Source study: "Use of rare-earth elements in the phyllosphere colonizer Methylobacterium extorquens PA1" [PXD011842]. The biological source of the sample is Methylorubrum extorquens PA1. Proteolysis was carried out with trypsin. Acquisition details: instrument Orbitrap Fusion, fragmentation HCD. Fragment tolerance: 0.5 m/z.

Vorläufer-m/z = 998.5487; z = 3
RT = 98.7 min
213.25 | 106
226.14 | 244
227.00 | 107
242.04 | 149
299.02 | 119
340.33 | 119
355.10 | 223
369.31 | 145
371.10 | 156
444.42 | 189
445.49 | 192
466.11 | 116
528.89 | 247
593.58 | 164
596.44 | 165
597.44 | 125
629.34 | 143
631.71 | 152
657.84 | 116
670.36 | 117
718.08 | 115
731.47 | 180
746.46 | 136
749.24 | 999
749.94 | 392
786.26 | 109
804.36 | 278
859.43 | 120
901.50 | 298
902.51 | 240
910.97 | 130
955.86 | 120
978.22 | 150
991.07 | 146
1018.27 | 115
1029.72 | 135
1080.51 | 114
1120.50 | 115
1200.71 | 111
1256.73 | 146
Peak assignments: y4 at 444.42 | y7 at 731.47 | y9 at 901.50 | y10 at 1029.72 | y14++ at 749.24 | y19++ at 1018.27 | b12++ at 593.58 | b13 at 1256.73 | b4-H2O at 369.31
Shortlist:
#1 VTSVTGQATNLLAIQPQEIQGLTGEVGLR (fairly high, 90%)
Molecular formula: C129H221N37O44
Explained intensity: 33%
Cleavages seen: 8 of 28
Stretches of unproven order: V1-N10, I14-Q15, P16-I19, G21-L22, T23-E25, V26-R29